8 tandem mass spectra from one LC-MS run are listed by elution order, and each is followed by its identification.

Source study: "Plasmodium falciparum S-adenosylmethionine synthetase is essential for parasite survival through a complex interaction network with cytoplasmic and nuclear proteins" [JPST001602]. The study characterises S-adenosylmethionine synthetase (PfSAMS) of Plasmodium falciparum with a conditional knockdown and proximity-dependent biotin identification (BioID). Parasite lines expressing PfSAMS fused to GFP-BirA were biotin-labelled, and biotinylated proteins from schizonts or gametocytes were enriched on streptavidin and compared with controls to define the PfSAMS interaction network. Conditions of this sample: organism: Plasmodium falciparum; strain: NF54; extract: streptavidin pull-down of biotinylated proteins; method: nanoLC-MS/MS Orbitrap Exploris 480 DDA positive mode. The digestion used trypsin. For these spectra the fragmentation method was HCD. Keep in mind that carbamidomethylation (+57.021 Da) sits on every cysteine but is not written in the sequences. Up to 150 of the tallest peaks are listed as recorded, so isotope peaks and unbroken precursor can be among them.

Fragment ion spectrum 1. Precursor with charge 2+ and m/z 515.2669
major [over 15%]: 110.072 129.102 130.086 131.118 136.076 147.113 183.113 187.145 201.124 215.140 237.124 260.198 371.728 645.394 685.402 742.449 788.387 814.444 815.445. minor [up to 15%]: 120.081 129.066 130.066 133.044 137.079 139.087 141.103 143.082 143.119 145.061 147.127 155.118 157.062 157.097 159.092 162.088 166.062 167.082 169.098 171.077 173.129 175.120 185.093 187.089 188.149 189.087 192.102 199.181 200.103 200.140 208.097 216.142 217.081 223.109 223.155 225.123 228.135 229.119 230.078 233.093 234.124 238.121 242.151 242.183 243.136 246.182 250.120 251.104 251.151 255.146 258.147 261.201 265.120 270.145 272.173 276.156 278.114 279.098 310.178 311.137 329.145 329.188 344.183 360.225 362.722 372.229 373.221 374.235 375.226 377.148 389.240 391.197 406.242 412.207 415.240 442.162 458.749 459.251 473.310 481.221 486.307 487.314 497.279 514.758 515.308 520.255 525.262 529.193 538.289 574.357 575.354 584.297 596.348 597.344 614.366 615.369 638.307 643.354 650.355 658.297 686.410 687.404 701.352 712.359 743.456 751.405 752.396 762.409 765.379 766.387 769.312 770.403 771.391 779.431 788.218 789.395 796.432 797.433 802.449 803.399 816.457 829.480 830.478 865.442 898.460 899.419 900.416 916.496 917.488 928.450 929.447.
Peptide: LQSYYDIK
Probability correct: 99%
Alternatives: none in contention
Residues whose order the peaks leave open: L1-Q2
Identified fragments: 147.113: y1, 260.198: y2, 375.226: y3, 538.289: y4, 701.352: y5, 788.387: y6, 242.151: b2, 129.102: y1-H2O, 130.086: y1-NH3, 899.419: y7-NH3, 225.123: b2-NH3, 136.076: immonium Y, 137.079: immonium Y isotope, 261.201: y2 isotope, 789.395: y6 isotope, 900.416: y7-NH3 isotope

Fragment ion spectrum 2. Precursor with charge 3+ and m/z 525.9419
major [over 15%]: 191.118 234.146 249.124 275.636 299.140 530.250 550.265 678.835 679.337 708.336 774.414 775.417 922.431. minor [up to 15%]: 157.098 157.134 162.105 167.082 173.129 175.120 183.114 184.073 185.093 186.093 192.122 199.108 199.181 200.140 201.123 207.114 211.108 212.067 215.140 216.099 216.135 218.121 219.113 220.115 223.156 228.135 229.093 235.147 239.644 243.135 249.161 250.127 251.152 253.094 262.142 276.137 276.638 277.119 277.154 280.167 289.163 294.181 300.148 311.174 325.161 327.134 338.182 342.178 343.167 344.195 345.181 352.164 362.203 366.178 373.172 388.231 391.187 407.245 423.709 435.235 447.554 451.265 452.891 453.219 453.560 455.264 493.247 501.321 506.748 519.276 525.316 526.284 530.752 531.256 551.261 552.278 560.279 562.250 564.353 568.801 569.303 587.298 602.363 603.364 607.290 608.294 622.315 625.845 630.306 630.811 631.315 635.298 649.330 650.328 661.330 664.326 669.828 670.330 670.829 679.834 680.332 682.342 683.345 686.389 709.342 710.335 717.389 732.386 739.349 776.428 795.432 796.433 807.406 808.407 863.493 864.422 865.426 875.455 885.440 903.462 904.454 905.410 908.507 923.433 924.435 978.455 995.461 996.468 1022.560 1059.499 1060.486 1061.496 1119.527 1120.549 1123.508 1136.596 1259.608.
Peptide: YYINNLIYKEDK
Probability correct: 90%
Alternatives: none in contention
Residues whose order the peaks leave open: D11-K12
Identified fragments: 262.142: y2, 391.187: y3, 519.276: y4, 682.342: y5, 795.432: y6, 908.507: y7, 1022.560: y8, 1136.596: y9, 568.801: y9^2, 327.134: b2, 373.172: y3-H2O, 664.326: y5-H2O, 560.279: y9-NH3^2, 649.330: b10-NH3^2, 299.140: a2, 569.303: y9^2 isotope, 683.345: y5 isotope, 796.433: y6 isotope
Likely co-fragmented peptide: AFPSLHDVTNMQSK, charge 3, m/z 525.59; its peaks: 219.113: b2, 234.146: y2, 362.203: y3, 493.247: y4, 607.290: y5, 708.336: y6, 807.406: y7, 922.431: y8, 1259.608: y11

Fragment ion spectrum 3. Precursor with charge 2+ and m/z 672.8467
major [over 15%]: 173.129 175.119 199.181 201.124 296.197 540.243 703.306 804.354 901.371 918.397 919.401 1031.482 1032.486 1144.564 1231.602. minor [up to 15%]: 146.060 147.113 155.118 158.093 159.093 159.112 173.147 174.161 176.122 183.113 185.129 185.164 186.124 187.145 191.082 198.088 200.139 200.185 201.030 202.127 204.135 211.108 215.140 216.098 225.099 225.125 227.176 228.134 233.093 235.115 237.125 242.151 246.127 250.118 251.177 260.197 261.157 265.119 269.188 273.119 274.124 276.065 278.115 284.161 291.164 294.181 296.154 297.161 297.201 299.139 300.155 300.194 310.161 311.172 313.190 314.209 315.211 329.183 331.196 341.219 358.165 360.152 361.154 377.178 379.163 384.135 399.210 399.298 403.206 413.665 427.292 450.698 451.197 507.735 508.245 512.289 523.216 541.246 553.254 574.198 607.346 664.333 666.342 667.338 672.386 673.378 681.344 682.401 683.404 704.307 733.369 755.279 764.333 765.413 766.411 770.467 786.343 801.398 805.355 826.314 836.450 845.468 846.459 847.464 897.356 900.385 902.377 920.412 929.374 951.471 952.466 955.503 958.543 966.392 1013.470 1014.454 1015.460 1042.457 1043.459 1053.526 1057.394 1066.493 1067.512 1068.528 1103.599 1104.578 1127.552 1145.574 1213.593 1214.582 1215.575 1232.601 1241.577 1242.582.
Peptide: ISLINTYYSDR
Probability correct: 99%
Alternatives: none in contention
Residues whose order the peaks leave open: S9-D10
Identified fragments: 175.119: y1, 377.178: y3, 540.243: y4, 703.306: y5, 804.354: y6, 918.397: y7, 1031.482: y8, 1144.564: y9, 1231.602: y10, 201.124: b2, 314.209: b3, 427.292: b4, 158.093: y1-NH3, 273.119: y2-NH3, 360.152: y3-NH3, 523.216: y4-NH3, 786.343: y6-H2O, 900.385: y7-H2O, 901.371: y7-NH3, 450.698: y7-H2O^2, 1013.470: y8-H2O, 1014.454: y8-NH3, 507.735: y8-NH3^2, 1213.593: y10-H2O, 1214.582: y10-NH3, 183.113: b2-H2O, 296.197: b3-H2O, 173.129: a2, 399.298: a4, 664.333: precursor-NH3^2, 198.088: internal NT-H2O, 199.181: internal LI-CO, 200.139: internal IN-CO, 216.098: internal NT, 227.176: internal LI, 228.134: internal IN, 237.125: internal TY-CO, 265.119: internal TY, 311.172: internal INT-H2O, 329.183: internal INT, 341.219: internal LIN, 361.154: internal NTY-H2O, 379.163: internal NTY, 176.122: y1 isotope, 200.185: internal LI-CO isotope, 202.127: b2 isotope, 297.201: b3-H2O isotope, 315.211: b3 isotope, 451.197: y7-H2O^2 isotope, 541.246: y4 isotope, 704.307: y5 isotope, 805.355: y6 isotope, 902.377: y7-NH3 isotope, 919.401: y7 isotope, 920.412: y7 2nd isotope, 1015.460: y8-NH3 isotope, 1032.486: y8 isotope, 1145.574: y9 isotope, 1232.601: y10 isotope

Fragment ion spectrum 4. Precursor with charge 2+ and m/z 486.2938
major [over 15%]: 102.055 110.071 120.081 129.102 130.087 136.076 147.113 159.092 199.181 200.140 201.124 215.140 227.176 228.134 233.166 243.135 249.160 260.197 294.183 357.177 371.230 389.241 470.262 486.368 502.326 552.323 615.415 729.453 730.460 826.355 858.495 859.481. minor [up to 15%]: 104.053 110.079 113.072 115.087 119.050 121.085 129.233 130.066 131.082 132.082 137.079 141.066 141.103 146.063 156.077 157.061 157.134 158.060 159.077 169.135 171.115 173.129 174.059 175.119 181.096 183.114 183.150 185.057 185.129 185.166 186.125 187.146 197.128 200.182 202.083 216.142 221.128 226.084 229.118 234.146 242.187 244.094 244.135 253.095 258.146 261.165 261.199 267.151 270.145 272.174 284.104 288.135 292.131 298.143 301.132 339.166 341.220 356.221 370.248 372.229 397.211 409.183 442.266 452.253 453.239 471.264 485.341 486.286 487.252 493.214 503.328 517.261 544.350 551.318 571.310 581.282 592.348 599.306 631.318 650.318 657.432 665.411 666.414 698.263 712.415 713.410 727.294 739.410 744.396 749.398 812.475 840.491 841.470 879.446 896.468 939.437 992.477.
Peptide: IENLIEIK
Probability correct: 99%
Alternatives: none in contention
Residues whose order the peaks leave open: none
Identified fragments: 147.113: y1, 260.197: y2, 389.241: y3, 502.326: y4, 615.415: y5, 729.453: y6, 858.495: y7, 243.135: b2, 357.177: b3, 470.262: b4, 129.102: y1-H2O, 130.087: y1-NH3, 242.187: y2-H2O, 371.230: y3-H2O, 356.221: y6-H2O^2, 840.491: y7-H2O, 841.470: y7-NH3, 339.166: b3-H2O, 452.253: b4-H2O, 453.239: b4-NH3, 215.140: a2, 442.266: a4, 341.220: internal NLI, 102.055: immonium E, 216.142: a2 isotope, 261.199: y2 isotope, 471.264: b4 isotope, 503.328: y4 isotope, 730.460: y6 isotope

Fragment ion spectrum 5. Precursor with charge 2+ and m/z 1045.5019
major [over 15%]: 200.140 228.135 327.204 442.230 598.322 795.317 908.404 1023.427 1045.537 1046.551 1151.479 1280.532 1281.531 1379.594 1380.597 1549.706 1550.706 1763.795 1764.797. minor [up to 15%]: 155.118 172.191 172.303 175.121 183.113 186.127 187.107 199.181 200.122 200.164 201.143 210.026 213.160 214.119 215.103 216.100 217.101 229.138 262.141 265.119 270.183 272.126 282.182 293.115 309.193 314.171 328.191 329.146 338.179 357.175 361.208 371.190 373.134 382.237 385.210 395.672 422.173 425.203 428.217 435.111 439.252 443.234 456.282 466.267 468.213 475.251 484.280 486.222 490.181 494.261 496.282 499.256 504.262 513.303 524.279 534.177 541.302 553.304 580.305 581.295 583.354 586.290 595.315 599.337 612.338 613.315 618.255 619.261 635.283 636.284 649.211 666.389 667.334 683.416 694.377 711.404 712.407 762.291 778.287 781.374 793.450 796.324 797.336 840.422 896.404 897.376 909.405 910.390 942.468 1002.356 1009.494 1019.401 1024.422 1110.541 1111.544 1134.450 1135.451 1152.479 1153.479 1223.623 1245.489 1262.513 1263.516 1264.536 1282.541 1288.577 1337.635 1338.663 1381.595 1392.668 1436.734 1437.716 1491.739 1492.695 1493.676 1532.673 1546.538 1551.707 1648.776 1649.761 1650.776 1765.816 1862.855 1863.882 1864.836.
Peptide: NIVDVGLVEQDICCNVDK
Probability correct: 99%
Alternatives: none in contention
Residues whose order the peaks leave open: N1-I2, D17-K18
Identified fragments: 262.141: y2, 361.208: y3, 475.251: y4, 635.283: y5, 795.317: y6, 908.404: y7, 1023.427: y8, 1151.479: y9, 1280.532: y10, 1379.594: y11, 1492.695: y12, 1549.706: y13, 1648.776: y14, 1763.795: y15, 1862.855: y16, 228.135: b2, 327.204: b3, 442.230: b4, 541.302: b5, 598.322: b6, 711.404: b7, 618.255: y5-NH3, 778.287: y6-NH3, 1134.450: y9-NH3, 1262.513: y10-H2O, 1532.673: y13-NH3, 309.193: b3-H2O, 425.203: b4-NH3, 524.279: b5-NH3, 580.305: b6-H2O, 581.295: b6-NH3, 694.377: b7-NH3, 793.450: b8-NH3, 1437.716: b13-H2O, 200.140: a2, 513.303: a5, 187.107: internal VD-CO, 213.160: internal IV, 214.119: internal NV, 215.103: internal VD, 270.183: internal VGL, 272.126: internal DVG, 314.171: internal VDV, 329.146: internal NVD, 357.175: internal VEQ, 373.134: internal EQD, 385.210: internal DVGL, 435.111: internal CCN, 486.222: internal EQDI, 201.143: a2 isotope, 229.138: b2 isotope, 443.234: b4 isotope, 636.284: y5 isotope, 712.407: b7 isotope, 796.324: y6 isotope, 909.405: y7 isotope, 1024.422: y8 isotope, 1135.451: y9-NH3 isotope, 1152.479: y9 isotope, 1153.479: y9 2nd isotope, 1263.516: y10-H2O isotope, 1281.531: y10 isotope, 1282.541: y10 2nd isotope, 1380.597: y11 isotope, 1381.595: y11 2nd isotope, 1550.706: y13 isotope, 1551.707: y13 2nd isotope, 1764.797: y15 isotope

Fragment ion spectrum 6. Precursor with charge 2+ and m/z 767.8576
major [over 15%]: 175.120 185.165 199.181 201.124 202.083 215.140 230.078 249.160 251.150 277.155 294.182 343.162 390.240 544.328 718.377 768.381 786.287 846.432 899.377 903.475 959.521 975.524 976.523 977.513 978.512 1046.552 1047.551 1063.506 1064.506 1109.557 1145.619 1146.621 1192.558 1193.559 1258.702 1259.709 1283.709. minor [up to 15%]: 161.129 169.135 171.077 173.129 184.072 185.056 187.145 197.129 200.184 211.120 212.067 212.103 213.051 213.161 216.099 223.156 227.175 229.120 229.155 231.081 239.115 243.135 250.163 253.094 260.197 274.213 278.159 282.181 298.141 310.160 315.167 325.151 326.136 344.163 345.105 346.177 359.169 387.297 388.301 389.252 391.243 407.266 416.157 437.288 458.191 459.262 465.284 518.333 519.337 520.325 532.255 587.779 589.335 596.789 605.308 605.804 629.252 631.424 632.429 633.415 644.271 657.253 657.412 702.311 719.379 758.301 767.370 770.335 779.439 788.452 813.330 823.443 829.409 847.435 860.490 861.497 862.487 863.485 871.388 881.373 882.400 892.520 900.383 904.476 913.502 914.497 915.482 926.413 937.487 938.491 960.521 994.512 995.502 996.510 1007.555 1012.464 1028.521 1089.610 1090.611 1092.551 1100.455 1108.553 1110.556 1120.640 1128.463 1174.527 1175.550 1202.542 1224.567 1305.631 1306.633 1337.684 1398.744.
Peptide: NDIECDMLHIFK
Probability correct: 99%
Alternatives: none in contention
Residues whose order the peaks leave open: N1-D2, F11-K12
Identified fragments: 294.182: y2, 407.266: y3, 544.328: y4, 657.412: y5, 788.452: y6, 903.475: y7, 1063.506: y8, 532.255: y8^2, 1192.558: y9, 596.789: y9^2, 1305.631: y10, 230.078: b2, 343.162: b3, 1128.463: b9, 277.155: y2-NH3, 390.240: y3-NH3, 1174.527: y9-H2O, 587.779: y9-H2O^2, 702.311: y11-NH3^2, 212.067: b2-H2O, 213.051: b2-NH3, 325.151: b3-H2O, 326.136: b3-NH3, 202.083: a2, 315.167: a3, 1100.455: a9, 231.081: b2 isotope, 278.159: y2-NH3 isotope, 344.163: b3 isotope, 391.243: y3-NH3 isotope, 904.476: y7 isotope, 1064.506: y8 isotope, 1193.559: y9 isotope, 1306.633: y10 isotope
Likely co-fragmented peptide: YIIVSLQEAETLR, charge 2, m/z 767.93; its peaks: 175.120: y1, 389.252: y3, 589.335: y5, 718.377: y6, 846.432: y7, 959.521: y8, 1046.552: y9, 1145.619: y10, 1258.702: y11

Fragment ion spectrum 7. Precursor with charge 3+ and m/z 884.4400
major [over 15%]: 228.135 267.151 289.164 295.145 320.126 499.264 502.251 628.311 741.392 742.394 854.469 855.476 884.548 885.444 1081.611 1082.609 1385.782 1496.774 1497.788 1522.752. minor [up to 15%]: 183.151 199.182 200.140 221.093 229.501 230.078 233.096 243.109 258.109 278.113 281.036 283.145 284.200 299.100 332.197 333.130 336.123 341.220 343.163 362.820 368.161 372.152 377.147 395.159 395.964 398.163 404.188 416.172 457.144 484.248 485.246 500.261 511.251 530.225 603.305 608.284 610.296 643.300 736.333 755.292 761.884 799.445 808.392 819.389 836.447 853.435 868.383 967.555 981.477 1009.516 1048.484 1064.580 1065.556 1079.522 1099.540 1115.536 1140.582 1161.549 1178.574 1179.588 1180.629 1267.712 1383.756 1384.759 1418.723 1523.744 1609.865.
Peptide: SSYGYNQEILNDSVNLILENTHK
Probability correct: 90%
Alternatives: none in contention
Residues whose order the peaks leave open: S1-G4, Y5-I9, N11-D12, S13-V14, N20-K23
Identified fragments: 499.264: y4, 628.311: y5, 741.392: y6, 854.469: y7, 967.555: y8, 1081.611: y9, 1267.712: y11, 1496.774: y13, 1609.865: y14, 395.159: b4, 267.151: y2-NH3, 610.296: y5-H2O, 1064.580: y9-NH3, 320.126: b3-H2O, 377.147: b4-H2O, 341.220: internal ILN, 343.163: internal LND, 372.152: internal NQE, 742.394: y6 isotope, 855.476: y7 isotope, 1082.609: y9 isotope, 1497.788: y13 isotope

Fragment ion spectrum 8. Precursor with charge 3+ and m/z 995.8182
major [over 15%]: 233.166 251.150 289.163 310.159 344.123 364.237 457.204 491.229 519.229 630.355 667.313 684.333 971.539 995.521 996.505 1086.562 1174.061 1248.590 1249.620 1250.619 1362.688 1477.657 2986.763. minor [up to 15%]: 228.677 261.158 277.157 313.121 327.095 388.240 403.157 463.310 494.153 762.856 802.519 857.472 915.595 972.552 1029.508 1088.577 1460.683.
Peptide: NNDINILNEYQEYIYDNNILEVNR
Probability correct: 90%
Alternatives: none in contention
Residues whose order the peaks leave open: N1-D3, N5-I6, L7-E12, N18-I19, L20-V22, N23-R24
Identified fragments: 289.163: y2, 630.355: y5, 857.472: y7, 971.539: y8, 1086.562: y9, 1249.620: y10, 1362.688: y11, 344.123: b3, 457.204: b4, 684.333: b6, 1460.683: b12, 327.095: b3-NH3, 667.313: b6-NH3, 277.157: internal YI, 1250.619: y10 isotope